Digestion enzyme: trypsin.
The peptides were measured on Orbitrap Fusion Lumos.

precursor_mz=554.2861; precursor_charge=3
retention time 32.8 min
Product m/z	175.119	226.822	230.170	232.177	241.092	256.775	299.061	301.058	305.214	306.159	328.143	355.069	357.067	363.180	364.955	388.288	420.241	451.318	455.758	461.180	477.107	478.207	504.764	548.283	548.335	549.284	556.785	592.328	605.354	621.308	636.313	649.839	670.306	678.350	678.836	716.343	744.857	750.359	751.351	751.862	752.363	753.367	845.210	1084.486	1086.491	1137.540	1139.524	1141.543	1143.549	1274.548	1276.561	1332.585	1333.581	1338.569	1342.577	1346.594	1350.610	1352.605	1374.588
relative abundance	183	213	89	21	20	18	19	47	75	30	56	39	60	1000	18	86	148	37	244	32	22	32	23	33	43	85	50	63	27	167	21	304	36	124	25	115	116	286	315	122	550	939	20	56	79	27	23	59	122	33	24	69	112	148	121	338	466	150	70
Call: (+304.21)-DESDK(+304.21)DGMR [confident, 99%]
Molecular formula: C55[13C]14H115N15[15N]4O25S
Theoretical neutral mass: 1659.8383 Da
Mass error: -1.1 ppm
Explained intensity: 33%
Bonds covered: 8 of 8
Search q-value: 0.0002
Precursor neutral mass: 1659.836 Da
Annotation: y1 +R (175.119) | y2 +M (306.159) | y3 +G (363.180) | y4 +D (478.207) | y5++ +K(+304.21) (455.758) | y7++ +SD (556.785) | y8++ +E (621.308) | b1 +(+304.21)-D (420.241) | b2 +E (549.284) | b3 +S (636.313) | b5++ +DK(+304.21) (592.328) | b6++ +D (649.839) | b7++ +G (678.350) | y4-NH3 (461.180) | p-H2O+++ (548.283) | int. K(+304.21)DG (605.354) | tag ion (305.214)